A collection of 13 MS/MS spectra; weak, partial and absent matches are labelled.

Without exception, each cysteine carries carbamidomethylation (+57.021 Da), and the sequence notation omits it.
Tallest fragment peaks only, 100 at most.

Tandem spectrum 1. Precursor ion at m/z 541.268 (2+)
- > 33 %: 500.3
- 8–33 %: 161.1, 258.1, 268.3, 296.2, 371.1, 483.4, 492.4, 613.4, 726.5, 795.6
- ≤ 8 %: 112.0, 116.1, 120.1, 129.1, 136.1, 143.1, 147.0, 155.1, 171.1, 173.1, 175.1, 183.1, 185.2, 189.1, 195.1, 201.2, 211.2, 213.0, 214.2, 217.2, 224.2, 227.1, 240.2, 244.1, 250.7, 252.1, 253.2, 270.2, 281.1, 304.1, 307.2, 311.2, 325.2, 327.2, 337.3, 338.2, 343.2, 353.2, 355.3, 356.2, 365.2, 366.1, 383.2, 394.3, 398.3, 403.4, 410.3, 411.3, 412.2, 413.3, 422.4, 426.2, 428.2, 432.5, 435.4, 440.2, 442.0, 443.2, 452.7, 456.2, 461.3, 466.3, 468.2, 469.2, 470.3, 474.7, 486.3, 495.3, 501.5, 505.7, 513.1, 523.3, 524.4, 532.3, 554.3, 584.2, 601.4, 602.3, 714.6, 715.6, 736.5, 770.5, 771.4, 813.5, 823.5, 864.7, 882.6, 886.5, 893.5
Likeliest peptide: TSS[+79.9663]IIPVER
Confidence: 98%
Modified residues: phosphorylation on S3
Observed mass: 1080.521 Da
Identified fragments:
a2	161.1
y1	175.1
b2	189.1
b3-98	258.1
y2	304.1
b4-98	371.1
b4	469.2
parent-98^2	492.4
y4	500.3
y4 M+1	501.5
y5	613.4
y6	726.5
y7-98	795.6
y7	893.5

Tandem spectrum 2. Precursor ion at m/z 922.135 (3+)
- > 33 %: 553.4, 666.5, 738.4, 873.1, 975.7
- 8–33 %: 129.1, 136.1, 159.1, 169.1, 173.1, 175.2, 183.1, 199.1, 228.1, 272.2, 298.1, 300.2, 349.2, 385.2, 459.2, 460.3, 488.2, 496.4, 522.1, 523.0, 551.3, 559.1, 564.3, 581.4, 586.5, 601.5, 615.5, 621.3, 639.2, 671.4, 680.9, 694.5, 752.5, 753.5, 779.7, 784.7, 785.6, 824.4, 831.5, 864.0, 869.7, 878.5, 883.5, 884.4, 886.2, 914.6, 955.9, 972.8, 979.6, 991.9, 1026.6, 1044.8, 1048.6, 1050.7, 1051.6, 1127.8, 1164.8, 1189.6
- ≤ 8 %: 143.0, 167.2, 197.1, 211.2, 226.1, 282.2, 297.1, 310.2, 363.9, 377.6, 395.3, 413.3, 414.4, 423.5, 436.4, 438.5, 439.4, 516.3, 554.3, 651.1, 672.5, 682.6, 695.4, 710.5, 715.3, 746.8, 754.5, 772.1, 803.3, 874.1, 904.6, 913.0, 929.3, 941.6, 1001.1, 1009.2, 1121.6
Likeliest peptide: DTPTSHVPSGPLSSSATS[+79.9663]PVLLPALPR
Confidence: 80%
Not ruled out: DTPTSHVPSGPLSSS[+79.9663]ATSPVLLPALPR (5%)
Observed mass: 2763.383 Da
Identified fragments (first sequence):
y1	175.2
b2-18	199.1
y2	272.2
y3	385.2
y4-17	439.4
y5	553.4
y5 M+1	554.3
b6-18	621.3
b13^2 or b6	639.2
y6	666.5
b14^2	682.6
a7	710.5
b7	738.4
b16-18^2	752.5
y7	779.7
y18-98^2	873.1
y8	878.5
b9-18	904.6
y9	975.7
b10	979.6
b21-98^2	1001.1
y10-98	1044.8
b12	1189.6

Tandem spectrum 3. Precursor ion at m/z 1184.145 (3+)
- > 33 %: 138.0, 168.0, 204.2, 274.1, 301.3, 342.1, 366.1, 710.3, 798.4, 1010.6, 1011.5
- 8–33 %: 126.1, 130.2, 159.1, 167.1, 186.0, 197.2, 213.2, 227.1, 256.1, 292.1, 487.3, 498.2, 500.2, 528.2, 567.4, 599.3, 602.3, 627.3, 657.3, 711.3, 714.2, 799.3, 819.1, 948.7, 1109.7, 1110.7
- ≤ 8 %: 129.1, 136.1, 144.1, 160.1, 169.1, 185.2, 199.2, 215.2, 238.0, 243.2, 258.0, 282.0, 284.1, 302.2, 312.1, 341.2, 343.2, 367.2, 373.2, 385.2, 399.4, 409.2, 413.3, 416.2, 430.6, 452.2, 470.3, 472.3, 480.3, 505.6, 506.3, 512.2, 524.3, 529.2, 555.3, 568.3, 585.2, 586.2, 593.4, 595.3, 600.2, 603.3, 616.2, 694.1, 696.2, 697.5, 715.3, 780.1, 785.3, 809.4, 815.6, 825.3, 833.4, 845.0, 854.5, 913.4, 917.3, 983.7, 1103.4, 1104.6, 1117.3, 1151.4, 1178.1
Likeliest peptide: TDPASLETGQDS[+79.9663]EDDSGEPEDWVPDPVDADPGK
Confidence: 55%
Not ruled out: TDPASLETGQDSEDDS[+79.9663]GEPEDWVPDPVDADPGK (25%); TDPASLET[+79.9663]GQDSEDDSGEPEDWVPDPVDADPGK (10%)
Observed mass: 3549.413 Da
Identified fragments (first sequence):
y1-18	129.1
y1-17	130.2
Imm-W	159.1
y2	204.2
y3	301.3
b4	385.2
y4	416.2
y5-17	470.3
b5	472.3
y5	487.3
b6-18	567.4
b6-18 M+1	568.3
y6	602.3
y8	798.4
y8 M+1	799.3
y15^2	819.1
b9-18	854.5
y9	913.4
y10	1010.6
y10 M+1	1011.5
y11	1109.7

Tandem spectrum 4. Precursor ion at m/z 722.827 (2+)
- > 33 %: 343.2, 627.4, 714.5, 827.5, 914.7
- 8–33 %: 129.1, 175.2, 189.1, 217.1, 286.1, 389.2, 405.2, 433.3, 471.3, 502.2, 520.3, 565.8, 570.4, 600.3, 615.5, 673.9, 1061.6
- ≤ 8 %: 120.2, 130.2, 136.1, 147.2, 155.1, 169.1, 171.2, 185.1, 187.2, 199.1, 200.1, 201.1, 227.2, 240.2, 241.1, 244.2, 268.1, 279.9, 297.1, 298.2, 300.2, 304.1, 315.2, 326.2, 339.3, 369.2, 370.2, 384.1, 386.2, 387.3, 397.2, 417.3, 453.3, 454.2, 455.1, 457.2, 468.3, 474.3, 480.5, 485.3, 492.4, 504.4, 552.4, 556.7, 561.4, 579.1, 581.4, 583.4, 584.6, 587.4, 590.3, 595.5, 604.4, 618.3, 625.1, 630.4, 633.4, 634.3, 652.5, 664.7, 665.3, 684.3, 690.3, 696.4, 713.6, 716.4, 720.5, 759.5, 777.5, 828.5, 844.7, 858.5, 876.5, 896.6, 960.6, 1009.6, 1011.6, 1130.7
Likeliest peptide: SES[+79.9663]FSISGVQPAR
Confidence: 98%
Modified residues: phosphorylation on S3
Observed mass: 1443.639 Da
Identified fragments:
Imm-F	120.2
y1	175.2
a2	189.1
b2-18	199.1
b2	217.1
b3-98	286.1
y3-17	326.2
y3	343.2
b3	384.1
y8-18^2	405.2
b4-98	433.3
y4-18	453.3
y4	471.3
b5-98	520.3
y11-98^2	565.8
y5	570.4
a5	590.3
b5-18	600.3
b5	618.3
y6	627.4
b6-98	633.4
b6-98 M+1	634.3
parent-98^2	673.9
y7-18	696.4
y7	714.5
y8	827.5
y8 M+1	828.5
b9-98	876.5
y9-18	896.6
y9	914.7
y10	1061.6
y11-98	1130.7

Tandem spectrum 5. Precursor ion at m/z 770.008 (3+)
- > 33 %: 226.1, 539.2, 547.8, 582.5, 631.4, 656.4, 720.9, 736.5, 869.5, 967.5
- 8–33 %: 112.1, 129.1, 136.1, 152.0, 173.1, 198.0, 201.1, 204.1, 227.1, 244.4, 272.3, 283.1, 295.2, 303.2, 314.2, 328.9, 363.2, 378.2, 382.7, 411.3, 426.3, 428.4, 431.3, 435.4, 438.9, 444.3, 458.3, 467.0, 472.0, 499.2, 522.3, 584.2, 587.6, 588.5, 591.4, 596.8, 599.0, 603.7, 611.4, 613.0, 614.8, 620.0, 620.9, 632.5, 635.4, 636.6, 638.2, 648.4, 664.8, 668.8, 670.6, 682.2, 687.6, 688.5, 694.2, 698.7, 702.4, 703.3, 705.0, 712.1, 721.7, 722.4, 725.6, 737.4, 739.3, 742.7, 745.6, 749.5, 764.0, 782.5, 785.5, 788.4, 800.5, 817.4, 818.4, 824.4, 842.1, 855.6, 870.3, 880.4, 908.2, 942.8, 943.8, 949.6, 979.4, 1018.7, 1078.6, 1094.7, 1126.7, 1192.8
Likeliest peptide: LSPQGQQPLS[+79.9663]PQSGS[+79.9663]PQQQR
Confidence: 98%
Modified residues: phosphorylation on S10 and phosphorylation on S15
Observed mass: 2307.002 Da
Identified fragments:
a2	173.1
b2	201.1
y2	303.2
b4	426.3
y3	431.3
y10-98^2	547.8
y10^2	596.8
b6	611.4
y11-98^2	631.4
y5-18	638.2
y5	656.4
y13-98^2 or y12^2	736.5
b7	739.3
y13^2	785.5
y8-98	869.5
y7	880.4
b9	949.6
y8	967.5

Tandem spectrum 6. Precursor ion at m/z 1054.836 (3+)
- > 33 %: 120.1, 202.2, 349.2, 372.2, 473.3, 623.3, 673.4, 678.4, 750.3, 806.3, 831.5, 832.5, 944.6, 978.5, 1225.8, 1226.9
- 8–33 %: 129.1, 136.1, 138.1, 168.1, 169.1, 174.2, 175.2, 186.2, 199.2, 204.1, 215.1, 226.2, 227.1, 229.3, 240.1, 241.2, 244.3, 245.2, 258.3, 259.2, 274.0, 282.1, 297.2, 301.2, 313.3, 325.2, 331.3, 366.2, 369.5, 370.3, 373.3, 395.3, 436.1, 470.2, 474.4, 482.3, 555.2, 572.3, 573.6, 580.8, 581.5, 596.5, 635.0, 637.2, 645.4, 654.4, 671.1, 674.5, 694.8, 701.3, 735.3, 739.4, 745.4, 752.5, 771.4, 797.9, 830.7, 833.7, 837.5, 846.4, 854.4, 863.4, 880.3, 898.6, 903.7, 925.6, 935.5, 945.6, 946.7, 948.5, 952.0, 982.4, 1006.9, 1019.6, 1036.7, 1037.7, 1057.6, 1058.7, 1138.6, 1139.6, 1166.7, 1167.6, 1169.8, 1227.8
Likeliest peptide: NSFSFSDEKLNSPTDST[+79.9663]PALLSATVTPQK
Confidence: 40%
Not ruled out: NSFSFSDEKLNS[+79.9663]PTDSTPALLSATVTPQK (30%); NSFSFSDEKLNSPTDS[+79.9663]TPALLSATVTPQK (15%); NSFSFSDEKLNSPT[+79.9663]DSTPALLSATVTPQK (5%)
Observed mass: 3161.486 Da
Identified fragments (first sequence):
Imm-F	120.1
y1-18	129.1
y2^2	138.1
a2	174.2
b2	202.2
b3	349.2
y3	372.2
y3 M+1	373.3
b4	436.1
y4	473.3
y5	572.3
y6	673.4
y6 M+1	674.5
y8	831.5
y9	944.6
y9 M+1	945.6
y10	1057.6
b21^2	1166.7
y12	1225.8

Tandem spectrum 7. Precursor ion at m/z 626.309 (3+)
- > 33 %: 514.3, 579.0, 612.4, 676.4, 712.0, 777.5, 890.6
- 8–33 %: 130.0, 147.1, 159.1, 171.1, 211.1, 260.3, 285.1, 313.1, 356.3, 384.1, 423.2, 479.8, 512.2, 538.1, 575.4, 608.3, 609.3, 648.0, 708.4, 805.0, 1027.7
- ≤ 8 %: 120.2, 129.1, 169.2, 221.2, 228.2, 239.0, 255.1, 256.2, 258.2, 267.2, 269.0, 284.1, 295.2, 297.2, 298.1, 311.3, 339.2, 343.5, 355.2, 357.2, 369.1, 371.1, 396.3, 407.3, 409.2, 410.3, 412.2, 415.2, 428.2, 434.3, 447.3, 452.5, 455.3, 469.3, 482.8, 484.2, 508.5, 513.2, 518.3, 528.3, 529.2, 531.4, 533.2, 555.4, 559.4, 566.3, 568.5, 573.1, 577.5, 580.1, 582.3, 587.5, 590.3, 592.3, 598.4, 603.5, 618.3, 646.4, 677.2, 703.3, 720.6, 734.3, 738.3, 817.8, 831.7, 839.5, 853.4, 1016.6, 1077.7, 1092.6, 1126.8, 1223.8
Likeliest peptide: TS[+79.9663]WAGAPVHLGQGQFLK
Confidence: 90%
Not ruled out: T[+79.9663]SWAGAPVHLGQGQFLK (10%)
Modified residues: phosphorylation on S2
Observed mass: 1875.905 Da
Identified fragments (first sequence):
Imm-F	120.2
y1-17	130.0
y1	147.1
Imm-W	159.1
b2-98	171.1
y2	260.3
b2	269.0
y3	407.3
b4-98	428.2
b3	455.3
y9^2	514.3
y5-17	575.4
b11^2	579.0
y5	592.3
y11^2	612.4
y12^2	648.0
y13^2	676.4
y14^2	712.0
y6	720.6
y7	777.5
y15^2	805.0
y16-98^2	839.5
y8	890.6
y9	1027.7
y10	1126.8
y11	1223.8

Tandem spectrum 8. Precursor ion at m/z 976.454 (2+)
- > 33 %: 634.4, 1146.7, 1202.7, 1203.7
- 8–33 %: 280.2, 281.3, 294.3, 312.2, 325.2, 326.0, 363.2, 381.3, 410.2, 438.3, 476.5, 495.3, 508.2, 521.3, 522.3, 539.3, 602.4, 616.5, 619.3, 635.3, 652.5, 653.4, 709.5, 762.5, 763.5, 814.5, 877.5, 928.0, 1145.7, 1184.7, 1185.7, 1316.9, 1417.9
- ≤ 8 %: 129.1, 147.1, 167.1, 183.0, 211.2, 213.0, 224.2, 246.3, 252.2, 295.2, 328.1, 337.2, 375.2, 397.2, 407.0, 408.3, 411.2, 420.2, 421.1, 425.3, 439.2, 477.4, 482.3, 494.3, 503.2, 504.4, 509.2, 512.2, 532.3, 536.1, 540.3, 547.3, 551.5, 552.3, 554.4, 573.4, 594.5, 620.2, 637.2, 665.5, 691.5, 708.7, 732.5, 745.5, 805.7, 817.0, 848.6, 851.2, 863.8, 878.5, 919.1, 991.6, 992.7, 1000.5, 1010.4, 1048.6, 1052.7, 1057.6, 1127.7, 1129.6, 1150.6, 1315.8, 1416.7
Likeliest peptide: TGS[+79.9663]PLTIGPGNDQSATEVK
Confidence: 90%
Not ruled out: T[+79.9663]GSPLTIGPGNDQSATEVK (10%)
Modified residues: phosphorylation on S3
Observed mass: 1950.893 Da
Identified fragments (first sequence):
y1-18	129.1
y1	147.1
y2	246.3
b4-98	325.2
y3	375.2
b5-98	438.3
b5-98 M+1	439.2
y4	476.5
a5	508.2
b5	536.1
b6-98	539.3
b6-98 M+1	540.3
y5	547.3
y11^2	573.4
y6-18	616.5
b6-18	619.3
b6-18 M+1	620.2
y6	634.4
b6	637.2
b7-98	652.5
b8-98	709.5
b7-18	732.5
y7-17	745.5
y7	762.5
y8	877.5
y8 M+1	878.5
y9	991.6
y10	1048.6
b11-18	1057.6
y11-18	1127.7
y11	1145.7
y12-18	1184.7
y12	1202.7
y13	1315.8
y14	1416.7

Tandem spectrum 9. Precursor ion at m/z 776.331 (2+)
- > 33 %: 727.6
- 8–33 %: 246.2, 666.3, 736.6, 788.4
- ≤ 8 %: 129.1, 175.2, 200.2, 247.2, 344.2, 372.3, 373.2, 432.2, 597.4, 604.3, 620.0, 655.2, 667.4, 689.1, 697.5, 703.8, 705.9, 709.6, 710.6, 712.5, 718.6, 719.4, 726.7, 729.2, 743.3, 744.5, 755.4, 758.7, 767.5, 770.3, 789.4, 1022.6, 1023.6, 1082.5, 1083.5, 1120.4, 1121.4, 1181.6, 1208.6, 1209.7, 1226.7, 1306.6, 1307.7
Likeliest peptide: AGSRPQS[+79.9663]PSGDADAR
Confidence: 95%
Modified residues: phosphorylation on S7
Observed mass: 1550.647 Da
Identified fragments:
b2	129.1
y1	175.2
y2	246.2
b4	372.3
b4 M+1	373.2
y4	432.2
b6	597.4
y6	604.3
b7-98	666.3
b7-98 M+1	667.4
parent-98^2	727.6
parent-18^2	767.5
y8	788.4
y8 M+1	789.4
b11-98	1022.6
b11-98 M+1	1023.6
y11-98	1082.5
b11	1120.4
b11 M+1	1121.4
b13-98	1208.6
b13-98 M+1	1209.7
b13	1306.6
b13 M+1	1307.7

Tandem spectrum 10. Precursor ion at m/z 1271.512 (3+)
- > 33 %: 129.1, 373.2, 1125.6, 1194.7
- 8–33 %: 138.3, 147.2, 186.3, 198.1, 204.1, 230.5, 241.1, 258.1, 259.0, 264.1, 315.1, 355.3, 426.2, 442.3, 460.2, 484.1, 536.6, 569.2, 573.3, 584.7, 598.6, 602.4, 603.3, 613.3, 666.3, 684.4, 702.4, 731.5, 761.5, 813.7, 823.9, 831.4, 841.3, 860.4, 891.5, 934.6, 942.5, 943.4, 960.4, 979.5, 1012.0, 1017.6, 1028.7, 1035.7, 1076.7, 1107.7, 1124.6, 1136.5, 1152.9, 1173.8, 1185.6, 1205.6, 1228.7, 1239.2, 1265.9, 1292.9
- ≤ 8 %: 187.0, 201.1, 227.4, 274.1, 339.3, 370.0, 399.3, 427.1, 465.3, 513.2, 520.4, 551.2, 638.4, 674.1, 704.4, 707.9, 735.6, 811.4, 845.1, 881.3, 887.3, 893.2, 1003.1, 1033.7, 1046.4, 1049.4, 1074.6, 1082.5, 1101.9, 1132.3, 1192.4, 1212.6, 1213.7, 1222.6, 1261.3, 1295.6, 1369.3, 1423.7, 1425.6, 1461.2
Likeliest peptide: EEEGKEEEGGEEEEAEGGEEETKS[+79.9663]PPAEEAASPEK
Confidence: 80%
Not ruled out: EEEGKEEEGGEEEEAEGGEEET[+79.9663]KSPPAEEAASPEK (15%)
Observed mass: 3811.514 Da
Identified fragments (first sequence):
y1-18	129.1
y1	147.2
b2-18	241.1
y3-18	355.3
y3	373.2
y4	460.2
b5	573.3
y6	602.4
b6-18	684.4
b6	702.4
y7	731.5
y14^2	761.5
b7	831.4
y8	860.4
y18-98^2	934.6
b8-18	942.5
b8	960.4
y19-18^2	1003.1
y19^2	1012.0
b9 or b19^2	1017.6
y10	1028.7
b10	1074.6
y20^2	1076.7
y11	1125.6
y33^3 or b11-18	1185.6
y23-98^2	1192.4
y12-98	1194.7
y34^3	1228.7
parent-98^3	1239.2
b23^2	1261.3
parent-18^3	1265.9
b24-98^2	1295.6
y14-98	1423.7

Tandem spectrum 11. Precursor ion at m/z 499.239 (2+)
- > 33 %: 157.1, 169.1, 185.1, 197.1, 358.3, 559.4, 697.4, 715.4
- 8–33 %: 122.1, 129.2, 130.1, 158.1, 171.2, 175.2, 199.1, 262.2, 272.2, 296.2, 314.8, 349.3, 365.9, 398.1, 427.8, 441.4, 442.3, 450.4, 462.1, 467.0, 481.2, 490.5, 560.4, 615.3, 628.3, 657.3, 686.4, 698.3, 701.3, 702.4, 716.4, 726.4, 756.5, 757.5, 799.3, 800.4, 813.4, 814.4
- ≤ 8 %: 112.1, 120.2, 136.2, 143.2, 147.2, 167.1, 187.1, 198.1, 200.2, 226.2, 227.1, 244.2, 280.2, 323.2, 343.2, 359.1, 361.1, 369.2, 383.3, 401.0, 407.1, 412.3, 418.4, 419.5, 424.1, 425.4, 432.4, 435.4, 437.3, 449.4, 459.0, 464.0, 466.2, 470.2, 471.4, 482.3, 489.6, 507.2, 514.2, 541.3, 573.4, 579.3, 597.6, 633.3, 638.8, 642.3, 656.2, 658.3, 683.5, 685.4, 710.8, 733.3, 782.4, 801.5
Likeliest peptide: AISS[+79.9663]PTVSR
Confidence: 99%
Modified residues: phosphorylation on S4
Observed mass: 996.463 Da
Identified fragments:
a2 or y1-18	157.1
b2-18	167.1
y1	175.2
b2	185.1
y2	262.2
b3	272.2
y6-98^2	314.8
y3-18	343.2
y7-98^2	358.3
parent-98^2	450.4
parent-18^2	490.5
y5-18	541.3
y5	559.4
y5 M+1	560.4
y6-98	628.3
y7-98	715.4
y7-98 M+1	716.4
y6	726.4
y7	813.4
y7 M+1	814.4

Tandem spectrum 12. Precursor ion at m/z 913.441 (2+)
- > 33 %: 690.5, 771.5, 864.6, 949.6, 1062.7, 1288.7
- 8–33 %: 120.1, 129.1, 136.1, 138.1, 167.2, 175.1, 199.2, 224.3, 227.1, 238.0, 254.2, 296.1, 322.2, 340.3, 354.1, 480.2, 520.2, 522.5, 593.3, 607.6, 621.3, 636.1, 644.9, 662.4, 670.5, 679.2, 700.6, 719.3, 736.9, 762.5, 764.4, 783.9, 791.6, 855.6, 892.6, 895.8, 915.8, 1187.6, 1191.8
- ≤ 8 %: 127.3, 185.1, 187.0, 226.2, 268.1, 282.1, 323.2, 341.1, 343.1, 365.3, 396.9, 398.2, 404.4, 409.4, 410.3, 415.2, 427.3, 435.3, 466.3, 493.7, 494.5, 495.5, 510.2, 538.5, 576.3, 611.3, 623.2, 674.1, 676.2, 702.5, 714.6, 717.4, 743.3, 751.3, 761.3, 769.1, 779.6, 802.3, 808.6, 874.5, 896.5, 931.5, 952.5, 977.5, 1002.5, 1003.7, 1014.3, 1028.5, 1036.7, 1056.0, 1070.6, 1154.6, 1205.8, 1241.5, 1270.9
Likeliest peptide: VSS[+79.9663]PSPELGTTPASIFR
Confidence: 80%
Not ruled out: VSSPS[+79.9663]PELGTTPASIFR (15%)
Observed mass: 1824.867 Da
Identified fragments (first sequence):
Imm-F	120.1
y1	175.1
b2	187.0
y2	322.2
b3	354.1
y3	435.3
a5	510.2
b5-18	520.2
y4	522.5
y12-18^2	636.1
y12^2	644.9
y6	690.5
b7	764.4
y15-98^2	771.5
b8-98	779.6
y7	791.6
parent-98^2	864.6
y8-18	874.5
y8	892.6
y9-18	931.5
y9	949.6
y10	1062.7
y11	1191.8
y12	1288.7

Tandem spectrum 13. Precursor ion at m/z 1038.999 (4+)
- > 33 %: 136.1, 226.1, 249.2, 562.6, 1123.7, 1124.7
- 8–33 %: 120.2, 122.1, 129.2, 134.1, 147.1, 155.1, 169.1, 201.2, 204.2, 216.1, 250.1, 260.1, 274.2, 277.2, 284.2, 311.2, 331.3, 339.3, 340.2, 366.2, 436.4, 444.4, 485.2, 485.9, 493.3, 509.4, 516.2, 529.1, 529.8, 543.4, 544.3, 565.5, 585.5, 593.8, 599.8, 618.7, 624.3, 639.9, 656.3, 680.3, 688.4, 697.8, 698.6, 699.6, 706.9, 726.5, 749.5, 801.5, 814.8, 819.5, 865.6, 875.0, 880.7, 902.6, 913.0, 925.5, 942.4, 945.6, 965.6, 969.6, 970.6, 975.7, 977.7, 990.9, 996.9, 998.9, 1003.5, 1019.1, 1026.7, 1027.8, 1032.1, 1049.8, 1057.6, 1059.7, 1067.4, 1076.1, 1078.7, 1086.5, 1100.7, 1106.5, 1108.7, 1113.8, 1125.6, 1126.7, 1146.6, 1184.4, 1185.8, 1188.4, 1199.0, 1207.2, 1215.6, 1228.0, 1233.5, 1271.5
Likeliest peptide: YLPGAITS[+79.9663]PDEHILTPDSSFSKS[+79.9663]PESLPGPALEDIAIK
Confidence: 15%
Not ruled out: YLPGAITS[+79.9663]PDEHILTPDSSFS[+79.9663]KSPESLPGPALEDIAIK (15%); YLPGAITS[+79.9663]PDEHILT[+79.9663]PDSSFSKSPESLPGPALEDIAIK (10%); YLPGAITSPDEHILT[+79.9663]PDSSFSKS[+79.9663]PESLPGPALEDIAIK (5%)
Observed mass: 4151.967 Da
Identified fragments (first sequence):
Imm-F	120.2
y1-18	129.2
Imm-Y	136.1
y1	147.1
a2	249.2
y2	260.1
b2	277.2
y3	331.3
y4	444.4
y11^2	562.6
y6	688.4
y7	801.5
b18-98^2	945.6
y9	969.6
y10	1026.7
y10 M+1	1027.8
y11	1123.7
y11 M+1	1124.7
y23^2	1233.5

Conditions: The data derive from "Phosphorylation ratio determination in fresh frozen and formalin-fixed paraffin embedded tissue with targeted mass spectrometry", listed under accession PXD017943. This sample is of Homo sapiens origin. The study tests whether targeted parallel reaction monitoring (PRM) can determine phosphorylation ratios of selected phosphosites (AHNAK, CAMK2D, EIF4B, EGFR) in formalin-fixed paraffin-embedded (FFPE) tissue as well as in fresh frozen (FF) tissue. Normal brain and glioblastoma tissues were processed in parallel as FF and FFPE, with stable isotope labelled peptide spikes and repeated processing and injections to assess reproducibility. Instrument for these spectra: Orbitrap Fusion Lumos. The fragment scans are low resolution (about ±0.5 m/z).